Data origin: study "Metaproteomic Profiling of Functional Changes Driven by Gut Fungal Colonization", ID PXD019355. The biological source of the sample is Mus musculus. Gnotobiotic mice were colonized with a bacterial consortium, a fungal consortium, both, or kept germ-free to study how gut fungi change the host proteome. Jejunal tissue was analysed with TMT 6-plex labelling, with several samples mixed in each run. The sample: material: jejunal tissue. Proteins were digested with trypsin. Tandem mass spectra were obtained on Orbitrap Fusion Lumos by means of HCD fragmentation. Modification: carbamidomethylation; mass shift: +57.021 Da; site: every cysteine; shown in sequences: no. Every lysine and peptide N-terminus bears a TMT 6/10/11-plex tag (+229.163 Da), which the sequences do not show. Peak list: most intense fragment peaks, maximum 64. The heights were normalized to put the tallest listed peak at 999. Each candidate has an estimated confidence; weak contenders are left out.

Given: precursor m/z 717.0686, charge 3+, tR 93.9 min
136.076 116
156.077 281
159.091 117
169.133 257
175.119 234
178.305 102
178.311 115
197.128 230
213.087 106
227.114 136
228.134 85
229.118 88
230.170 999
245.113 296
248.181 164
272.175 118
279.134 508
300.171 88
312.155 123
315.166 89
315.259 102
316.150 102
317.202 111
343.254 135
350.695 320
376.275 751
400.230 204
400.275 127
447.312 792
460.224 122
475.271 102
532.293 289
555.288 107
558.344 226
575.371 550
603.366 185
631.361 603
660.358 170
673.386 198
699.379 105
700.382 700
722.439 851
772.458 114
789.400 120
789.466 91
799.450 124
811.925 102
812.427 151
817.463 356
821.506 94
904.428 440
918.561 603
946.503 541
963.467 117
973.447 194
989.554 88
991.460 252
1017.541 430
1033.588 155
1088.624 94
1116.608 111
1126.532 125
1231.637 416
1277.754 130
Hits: {"SGTGVSVEAVDPVFQAK": "99%"}
Mods: only the fixed ones; Precursor mass error: +0.3 ppm; Matched intensity: 63%; Cleavages seen: 14 of 16; Protein match: 26S proteasome non-ATPase regulatory subunit 14 (Psmd14, O35593); Position in protein: 78-94; Organism: Mus musculus; Precursor neutral mass: 2148.184 Da; Specificity: one end was not made by the enzyme; Stretches of unproven order: G2-T3, S6-V7
Peaks accounted for: 169.133 is internal-PV-CO, 197.128 is internal-PV, 213.087 is internal-DP, 229.118 is internal-VE, 230.170 is whole tag, 312.155 is internal-VDP, 315.166 is internal-GTGV, 316.150 is internal-SVE, 317.202 is b(1), 376.275 is y(1), 447.312 is y(2), 475.271 is b(3), 532.293 is b(4), 558.344 is y(3)-NH3, 575.371 is y(3), 603.366 is a(5), 631.361 is b(5), 700.382 is b(6)-H2O, 722.439 is y(4), 789.466 is a(7), 799.450 is b(7)-H2O, 817.463 is b(7), 821.506 is y(5), 918.561 is y(6), 946.503 is b(8), 1017.541 is b(9), 1033.588 is y(7), 1116.608 is b(10), 1231.637 is b(11)